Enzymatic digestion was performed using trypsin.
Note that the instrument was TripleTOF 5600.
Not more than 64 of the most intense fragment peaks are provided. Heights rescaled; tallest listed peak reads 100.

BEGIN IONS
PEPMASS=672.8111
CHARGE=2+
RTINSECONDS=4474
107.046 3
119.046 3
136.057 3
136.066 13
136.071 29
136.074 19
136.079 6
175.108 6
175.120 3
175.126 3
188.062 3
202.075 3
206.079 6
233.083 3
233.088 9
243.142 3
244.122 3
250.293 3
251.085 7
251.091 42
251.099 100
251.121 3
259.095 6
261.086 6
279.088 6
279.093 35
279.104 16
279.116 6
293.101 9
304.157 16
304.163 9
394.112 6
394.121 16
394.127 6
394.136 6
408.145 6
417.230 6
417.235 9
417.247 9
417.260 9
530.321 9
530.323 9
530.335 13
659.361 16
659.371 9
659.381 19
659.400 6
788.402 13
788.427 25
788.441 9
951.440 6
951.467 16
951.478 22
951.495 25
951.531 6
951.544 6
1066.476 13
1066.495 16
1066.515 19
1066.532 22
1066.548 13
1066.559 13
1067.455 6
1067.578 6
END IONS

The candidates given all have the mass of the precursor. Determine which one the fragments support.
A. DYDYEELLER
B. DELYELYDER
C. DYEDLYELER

Option A, DYDYEELLER. For the b and y ions, the match counts are 10 for A, 2 for B and 6 for C.

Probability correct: 99%
Explained peaks: 136.07 immonium Y; 175.12 y1; 251.10 a2; 261.09 b2-H2O; 279.09 b2; 304.16 y2; 394.13 b3; 408.15 internal DYE; 417.25 y3; 530.34 y4; 659.37 y5; 788.43 y6; 951.48 y7; 1066.52 y8